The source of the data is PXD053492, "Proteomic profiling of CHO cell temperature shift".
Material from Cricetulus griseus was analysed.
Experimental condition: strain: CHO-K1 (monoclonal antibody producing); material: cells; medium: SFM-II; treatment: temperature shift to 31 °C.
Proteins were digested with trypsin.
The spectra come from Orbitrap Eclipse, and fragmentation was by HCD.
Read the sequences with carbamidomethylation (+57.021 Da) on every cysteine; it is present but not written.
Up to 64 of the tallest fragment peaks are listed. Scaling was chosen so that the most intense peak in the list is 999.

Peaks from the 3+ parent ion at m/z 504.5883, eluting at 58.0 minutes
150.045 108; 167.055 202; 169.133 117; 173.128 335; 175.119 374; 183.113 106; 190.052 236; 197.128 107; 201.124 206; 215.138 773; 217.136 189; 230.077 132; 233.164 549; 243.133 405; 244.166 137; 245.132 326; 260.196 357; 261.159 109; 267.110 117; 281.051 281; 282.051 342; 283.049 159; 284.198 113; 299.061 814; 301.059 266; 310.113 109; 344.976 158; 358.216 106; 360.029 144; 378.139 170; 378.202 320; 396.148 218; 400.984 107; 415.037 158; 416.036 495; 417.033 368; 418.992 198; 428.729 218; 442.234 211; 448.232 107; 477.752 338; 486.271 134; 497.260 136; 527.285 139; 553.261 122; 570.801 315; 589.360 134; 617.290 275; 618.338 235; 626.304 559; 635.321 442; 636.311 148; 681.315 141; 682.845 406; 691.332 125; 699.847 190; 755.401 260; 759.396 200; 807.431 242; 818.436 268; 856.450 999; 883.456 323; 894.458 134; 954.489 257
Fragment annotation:
a2: 215.138
y12^2: 635.321
b2: 243.133
y1: 175.119
y9^2: 477.752
y8: 883.456
y6^2: 378.202
y11^2: 570.801
y6: 755.401
y9: 954.489
y5: 618.338
y8^2: 442.234
y13^2: 699.847
y10^2: 527.285
y13-17^2: 691.332
int GLL: 284.198
y3: 448.232
Leading candidate: LEESVAGAHGLLCR
Reliability: 0.99
Competing matches: -
Modified residues: only the fixed ones; Elemental formula: C63H106N20O21S; Bond coverage: 10 of 13; Protein: Glyoxylate reductase/hydroxypyruvate reductase (Grhpr, A0A3L7I372); Position in protein: 45-58; Species: Cricetulus griseus; Measured neutral mass: 1510.743 Da; Stretches of unproven order: G7-A8, G10-L11, L12-C13